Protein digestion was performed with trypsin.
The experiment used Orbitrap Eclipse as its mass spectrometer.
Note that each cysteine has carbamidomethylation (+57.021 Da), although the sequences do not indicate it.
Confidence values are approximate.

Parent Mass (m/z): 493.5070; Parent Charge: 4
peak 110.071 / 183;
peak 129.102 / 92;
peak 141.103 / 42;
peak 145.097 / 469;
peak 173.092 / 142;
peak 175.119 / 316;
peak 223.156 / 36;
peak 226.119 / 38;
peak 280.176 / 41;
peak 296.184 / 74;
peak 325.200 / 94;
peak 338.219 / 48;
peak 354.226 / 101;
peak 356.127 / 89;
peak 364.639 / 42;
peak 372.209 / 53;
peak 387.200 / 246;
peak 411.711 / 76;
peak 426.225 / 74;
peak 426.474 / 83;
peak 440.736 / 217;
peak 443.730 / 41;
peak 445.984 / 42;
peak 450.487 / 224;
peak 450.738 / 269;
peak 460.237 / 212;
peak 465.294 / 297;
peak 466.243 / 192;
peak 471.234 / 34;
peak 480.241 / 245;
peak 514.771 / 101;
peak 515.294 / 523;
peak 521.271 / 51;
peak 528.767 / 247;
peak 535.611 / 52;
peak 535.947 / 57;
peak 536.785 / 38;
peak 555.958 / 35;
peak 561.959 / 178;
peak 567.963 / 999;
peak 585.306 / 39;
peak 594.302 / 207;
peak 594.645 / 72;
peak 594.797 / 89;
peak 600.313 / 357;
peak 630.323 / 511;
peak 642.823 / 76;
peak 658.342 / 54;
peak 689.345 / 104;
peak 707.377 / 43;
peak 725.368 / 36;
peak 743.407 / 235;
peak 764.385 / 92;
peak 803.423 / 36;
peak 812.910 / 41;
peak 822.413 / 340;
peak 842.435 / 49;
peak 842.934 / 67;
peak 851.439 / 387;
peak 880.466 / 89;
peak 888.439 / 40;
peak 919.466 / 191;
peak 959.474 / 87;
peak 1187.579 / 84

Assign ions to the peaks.
567.96 -> y15^3 | 515.29 -> y4 | 630.32 -> y5 | 145.10 -> a2 | 851.44 -> y15^2 | 600.31 -> y16^3 | 175.12 -> y1 | 450.74 -> y16^4 13C | 387.20 -> y3 | 743.41 -> y6 | 450.49 -> y16^4 | 440.74 -> y7^2 | 110.07 -> imm H | 173.09 -> b2 | 689.35 -> y12^2 | 325.20 -> int. PAR | 880.47 -> y7 | 426.47 -> y15^4 13C | 426.23 -> y15^4 | 842.93 -> y15-NH3^2 | 535.95 -> y14^3 13C | 372.21 -> y6^2 | 535.61 -> y14^3 | 842.44 -> y15-H2O^2

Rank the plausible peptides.
  TAPPARPPSTDHIDKPDR (confidence 99%)